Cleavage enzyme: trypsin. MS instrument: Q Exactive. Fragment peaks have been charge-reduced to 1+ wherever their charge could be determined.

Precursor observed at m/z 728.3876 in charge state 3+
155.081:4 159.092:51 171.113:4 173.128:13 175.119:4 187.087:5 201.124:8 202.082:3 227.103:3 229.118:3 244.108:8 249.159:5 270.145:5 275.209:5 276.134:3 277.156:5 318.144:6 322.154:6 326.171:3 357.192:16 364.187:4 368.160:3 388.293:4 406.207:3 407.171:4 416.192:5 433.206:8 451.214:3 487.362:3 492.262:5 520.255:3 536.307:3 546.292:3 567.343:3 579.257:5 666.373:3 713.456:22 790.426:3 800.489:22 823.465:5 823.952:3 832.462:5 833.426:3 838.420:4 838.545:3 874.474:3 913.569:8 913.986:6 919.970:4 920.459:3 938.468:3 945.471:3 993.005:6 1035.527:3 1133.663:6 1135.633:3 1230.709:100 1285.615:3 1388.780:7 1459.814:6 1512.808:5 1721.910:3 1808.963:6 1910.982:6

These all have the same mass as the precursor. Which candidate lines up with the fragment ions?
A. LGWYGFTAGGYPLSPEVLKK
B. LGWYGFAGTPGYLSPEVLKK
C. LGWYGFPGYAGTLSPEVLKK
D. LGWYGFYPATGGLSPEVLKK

B, i.e. LGWYGFAGTPGYLSPEVLKK. In terms of matched b and y ions, the counts are 14 for A, 17 for B, 13 for C and 13 for D.

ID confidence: 0.99
Fragment matches: 155.08 int PG, 159.09 immonium W, 171.11 b2, 173.13 int LS-28, 201.12 int LS, 227.10 int PE, 229.12 int EV, 244.11 int GW, 249.16 int YL-28, 275.21 y2, 276.13 int GFA, 277.16 int YL, 318.14 int PGY, 326.17 int PEV, 357.19 b3, 364.19 int YLS, 368.16 int YGF, 388.29 y3, 407.17 int GWY, 487.36 y4, 492.26 a4, 520.26 b4, 666.37 y12^2, 713.46 y6, 800.49 y7, 823.95 y16-17^2, 832.46 y16^2, 913.57 y8, 913.99 y17^2, 1035.53 y19^2, 1133.66 y10, 1230.71 y11, 1388.78 y13, 1459.81 y14, 1808.96 y17-18